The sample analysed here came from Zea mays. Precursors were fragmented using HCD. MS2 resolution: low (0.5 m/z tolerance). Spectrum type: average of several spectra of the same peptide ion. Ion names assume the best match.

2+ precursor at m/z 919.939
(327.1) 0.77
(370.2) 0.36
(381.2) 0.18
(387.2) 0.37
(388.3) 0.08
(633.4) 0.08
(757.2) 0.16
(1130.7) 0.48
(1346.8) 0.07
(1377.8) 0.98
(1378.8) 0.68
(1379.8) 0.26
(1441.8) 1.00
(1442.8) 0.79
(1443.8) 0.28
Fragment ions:
327.1: b3
370.2: a4 or y3-17
381.2: b4-17
387.2: y3
388.3: y3 iso1
757.2: y15^2+
1441.8: y14
1442.8: y14 iso1
First choice: DPNAPGGTPVM[Oxidation]QLSAPDR (60%)